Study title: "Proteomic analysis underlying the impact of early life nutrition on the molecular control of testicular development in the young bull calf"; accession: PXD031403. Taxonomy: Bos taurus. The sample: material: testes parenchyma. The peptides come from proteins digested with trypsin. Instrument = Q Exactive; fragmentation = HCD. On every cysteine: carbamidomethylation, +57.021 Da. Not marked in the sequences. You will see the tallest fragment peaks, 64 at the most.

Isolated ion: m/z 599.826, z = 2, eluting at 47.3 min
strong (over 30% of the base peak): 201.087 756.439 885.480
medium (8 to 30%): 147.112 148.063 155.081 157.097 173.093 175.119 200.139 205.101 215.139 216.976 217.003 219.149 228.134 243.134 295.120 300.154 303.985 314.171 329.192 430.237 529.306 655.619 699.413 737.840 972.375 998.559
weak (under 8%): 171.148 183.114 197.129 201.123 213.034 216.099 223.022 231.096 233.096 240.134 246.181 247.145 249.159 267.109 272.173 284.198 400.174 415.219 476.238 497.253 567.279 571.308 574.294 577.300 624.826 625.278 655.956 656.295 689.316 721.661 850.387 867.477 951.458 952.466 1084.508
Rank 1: AELEGVAVTGPR (very high, 99%)
Elemental formula: C51H87N15O18
Theoretical neutral mass: 1197.6354 Da
Explained intensity: 58%
Bonds covered: 9 of 11
Protein: Coiled-coil domain containing 9 (CCDC9, F6QX85)
Protein positions: 45-56
Species: Bos taurus
Stretches of unproven order: A1-E2, V6-A7
What each peak is: 155.081: internal GP, 157.097: internal GV, 173.093: a2, 175.119: y1, 183.114: internal VT-H2O, 201.087: b2, 201.123: internal VT, 215.139: internal EL-CO, 228.134: internal GVA, 243.134: internal EL, 272.173: y2, 300.154: internal LEG, 314.171: b3, 329.192: y3, 430.237: y4, 529.306: y5, 699.413: y7, 756.439: y8, 867.477: y9-H2O, 885.480: y9, 998.559: y10